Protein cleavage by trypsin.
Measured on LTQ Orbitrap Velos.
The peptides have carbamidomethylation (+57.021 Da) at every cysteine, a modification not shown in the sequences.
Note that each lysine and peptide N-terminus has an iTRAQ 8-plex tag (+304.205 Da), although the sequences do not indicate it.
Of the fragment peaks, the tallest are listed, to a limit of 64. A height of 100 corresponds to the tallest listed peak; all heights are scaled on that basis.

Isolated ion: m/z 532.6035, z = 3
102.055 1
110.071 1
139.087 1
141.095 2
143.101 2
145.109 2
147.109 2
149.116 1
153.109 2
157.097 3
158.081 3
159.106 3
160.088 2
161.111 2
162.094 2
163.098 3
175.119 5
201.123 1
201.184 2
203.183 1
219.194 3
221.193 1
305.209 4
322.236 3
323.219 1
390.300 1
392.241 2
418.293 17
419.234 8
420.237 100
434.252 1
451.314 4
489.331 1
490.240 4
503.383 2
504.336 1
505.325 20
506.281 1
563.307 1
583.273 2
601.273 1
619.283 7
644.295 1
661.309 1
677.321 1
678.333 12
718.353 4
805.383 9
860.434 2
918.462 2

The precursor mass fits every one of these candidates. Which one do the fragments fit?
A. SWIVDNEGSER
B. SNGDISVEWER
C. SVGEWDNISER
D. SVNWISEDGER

B, SNGDISVEWER. b and y ions matched to peaks: 2 for A, 10 for B, 2 for C and 3 for D.

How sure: 0.99
Matched peaks:
- 102.06: imm(E)
- 175.12: y1+
- 305.21: intact tag
- 392.24: b1+
- 490.24: y3+
- 506.28: b2+
- 563.31: b3+
- 601.27: y4-H2O+
- 619.28: y4+
- 661.31: b4-NH3+
- 678.33: b4+
- 718.35: y5+
- 805.38: y6+
- 860.43: b6-H2O+
- 918.46: y7+